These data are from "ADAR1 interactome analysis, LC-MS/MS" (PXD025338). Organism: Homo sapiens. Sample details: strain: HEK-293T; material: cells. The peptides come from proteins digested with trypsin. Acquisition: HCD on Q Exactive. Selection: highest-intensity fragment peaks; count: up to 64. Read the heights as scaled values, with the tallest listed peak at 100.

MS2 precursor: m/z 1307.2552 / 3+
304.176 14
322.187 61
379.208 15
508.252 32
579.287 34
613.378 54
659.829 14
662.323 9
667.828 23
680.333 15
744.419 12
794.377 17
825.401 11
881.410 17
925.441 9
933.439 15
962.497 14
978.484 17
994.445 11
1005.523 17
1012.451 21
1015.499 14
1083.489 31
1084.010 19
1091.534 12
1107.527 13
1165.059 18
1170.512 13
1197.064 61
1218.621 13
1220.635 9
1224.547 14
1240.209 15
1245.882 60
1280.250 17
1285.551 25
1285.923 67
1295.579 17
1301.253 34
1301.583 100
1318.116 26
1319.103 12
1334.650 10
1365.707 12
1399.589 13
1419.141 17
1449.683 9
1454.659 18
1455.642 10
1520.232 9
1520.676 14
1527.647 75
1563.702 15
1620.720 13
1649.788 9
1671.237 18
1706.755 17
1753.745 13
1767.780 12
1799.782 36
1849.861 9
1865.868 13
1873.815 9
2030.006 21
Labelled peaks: y5 613.378; y6 +M 744.419; y8 +SM[+15.9949] 978.484; y9 +E 1107.527; y11 +NL 1334.650; y11 2+ 667.828; y12 +D 1449.683; y14 +SL 1649.788; y14 2+ 825.401; y16 +SE 1865.868; y16 2+ 933.439; y19 2+ +GMI 1084.010; y21 2+ +PE 1197.064; y23 2+ +NQ 1318.116; y25 2+ +SD 1419.141; y26 2+ +A 1454.659; y28 2+ +SM 1563.702; y29 2+ +N 1620.720; y30 2+ +T 1671.237; y31 2+ +A 1706.755; y33 2+ +GE 1799.782; y34 3+ +H 1245.882; b3 +ALH 322.187; b4 +G 379.208; b5 +E 508.252; b6 +A 579.287; b7 +T 680.333; b8 +N 794.377; b9 +S 881.410; b10 +M 1012.451; b11 +A 1083.489; b12 +S 1170.512; b13 +D 1285.551; b14 +N 1399.589; b15 +Q 1527.647; b17 +PE 1753.745; y21-CH4SO 2+ 1165.059; y33-CH4SO 2+ 1767.780; b3-H2O 304.176; b7-H2O 662.323; b10-H2O 994.445; precursor-CH4SO 3+ 1285.923; precursor-H2O 3+ 1301.253; precursor-NH3 3+ 1301.583
ID: ALHGEATNSMASDNQPEGMISESLDNLESM[+15.9949]MPNKVR - 90%; ALHGEATNSMASDNQPEGMISESLDNLESMM[+15.9949]PNKVR - 5%
These differ only in where the modification sits.
Mods: oxidation on M30 | Formula: C158H259N47O61S4 | Monoisotopic mass: 3918.7492 Da | Bonds covered: 23 of 35 | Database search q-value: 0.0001 | Protein: Double-stranded RNA-specific adenosine deaminase (ADAR, P55265) | Taxon: Homo sapiens | Observed mass: 3918.744 Da | Order taken from the database: A1-L2, P16-E17, G18-I20, S21-E22, S23-L24, N26-L27, S29-M30, P32-R36